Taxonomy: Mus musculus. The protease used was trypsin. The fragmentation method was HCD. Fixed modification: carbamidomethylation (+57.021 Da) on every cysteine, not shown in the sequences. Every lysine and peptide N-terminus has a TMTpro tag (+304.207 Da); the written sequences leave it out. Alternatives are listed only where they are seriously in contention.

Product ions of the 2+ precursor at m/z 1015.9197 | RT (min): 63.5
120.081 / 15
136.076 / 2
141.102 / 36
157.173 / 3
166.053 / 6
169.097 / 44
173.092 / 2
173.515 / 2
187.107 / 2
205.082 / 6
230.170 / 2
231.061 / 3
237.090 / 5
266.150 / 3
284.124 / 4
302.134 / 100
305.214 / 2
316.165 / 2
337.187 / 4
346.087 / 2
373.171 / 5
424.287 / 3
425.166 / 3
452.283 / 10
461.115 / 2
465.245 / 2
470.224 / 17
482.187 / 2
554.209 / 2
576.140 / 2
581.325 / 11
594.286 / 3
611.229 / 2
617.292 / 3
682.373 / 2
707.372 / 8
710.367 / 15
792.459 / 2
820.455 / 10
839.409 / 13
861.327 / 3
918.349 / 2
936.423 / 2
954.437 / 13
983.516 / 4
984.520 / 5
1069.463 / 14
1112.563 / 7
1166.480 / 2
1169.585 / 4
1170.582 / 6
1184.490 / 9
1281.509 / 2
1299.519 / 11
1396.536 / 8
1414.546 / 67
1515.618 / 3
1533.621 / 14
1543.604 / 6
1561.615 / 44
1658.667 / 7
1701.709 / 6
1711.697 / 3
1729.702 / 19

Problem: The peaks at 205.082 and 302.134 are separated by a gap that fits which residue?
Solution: Difference 97.052, in line with proline (P) (residue mass 97.053).

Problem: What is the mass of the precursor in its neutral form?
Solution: In daltons, 2029.825, from (m/z − 1.00728) × 2.

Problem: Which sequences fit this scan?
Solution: FEEEDDDDDFPAPAD
Match confidence: 99%

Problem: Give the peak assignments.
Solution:
mz,ion
205.082,y2+
302.134,y3+
373.171,y4+
470.224,y5+
617.292,y6+
452.283,b1+
581.325,b2+
710.367,b3+
839.409,b4+
954.437,b5+
1069.463,b6+
1184.490,b7+
1299.519,b8+
1414.546,b9+
1561.615,b10+
1658.667,b11+
1729.702,b12+
284.124,y3-H2O+
936.423,b5-H2O+
1166.480,b7-H2O+
1281.509,b8-H2O+
1396.536,b9-H2O+
1543.604,b10-H2O+
1711.697,b12-H2O+
424.287,a1+
682.373,a3+
1533.621,a10+
1701.709,a12+
141.102,PA-CO internal
169.097,PA internal
231.061,DD internal
266.150,PAP internal
316.165,FPA internal
337.187,PAPA internal
346.087,DDD internal
461.115,DDDD internal
120.081,F immonium
305.214,whole tag